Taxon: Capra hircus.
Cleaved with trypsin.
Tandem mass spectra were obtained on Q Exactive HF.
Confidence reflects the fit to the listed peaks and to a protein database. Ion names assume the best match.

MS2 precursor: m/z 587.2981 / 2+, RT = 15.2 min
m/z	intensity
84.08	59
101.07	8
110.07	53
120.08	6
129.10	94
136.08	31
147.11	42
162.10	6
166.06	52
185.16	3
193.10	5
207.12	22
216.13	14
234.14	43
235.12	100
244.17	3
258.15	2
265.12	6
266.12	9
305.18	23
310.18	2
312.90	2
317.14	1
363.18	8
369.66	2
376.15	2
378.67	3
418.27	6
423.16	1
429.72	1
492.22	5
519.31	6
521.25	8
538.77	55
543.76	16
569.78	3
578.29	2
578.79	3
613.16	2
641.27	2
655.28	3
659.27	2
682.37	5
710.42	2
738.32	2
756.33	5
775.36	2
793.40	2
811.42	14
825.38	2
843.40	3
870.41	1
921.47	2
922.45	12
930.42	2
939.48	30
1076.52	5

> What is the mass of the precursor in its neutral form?
1172.582 Da, where the mass equals 2 times (m/z − 1.00728).

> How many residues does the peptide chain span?
10 residues in total.

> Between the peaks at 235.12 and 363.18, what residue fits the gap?
The residue matching the gap of 128.06 is glutamine (Q), residue mass 128.06.

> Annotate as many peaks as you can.
84.08 [imm K-17], 101.07 [imm Q], 110.07 [imm H], 129.10 [y1-18], 136.08 [imm Y], 147.11 [y1], 207.12 [a2], 216.13 [y2-18], 234.14 [y2], 235.12 [b2], 265.12 [internal-YT], 266.12 [internal-HQ], 305.18 [y3], 363.18 [b3], 369.66 [b6-18^2], 378.67 [b6^2], 418.27 [y4], 492.22 [b4], 519.31 [y5], 538.77 [y9^2], 578.29 [parent-18^2], 578.79 [parent-18^2 M+1], 655.28 [b5], 682.37 [y6], 738.32 [b6-18], 756.33 [b6], 793.40 [y7-18], 811.42 [y7], 921.47 [y8-18], 939.48 [y8]

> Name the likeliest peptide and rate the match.
PHQEYTLASK [99%]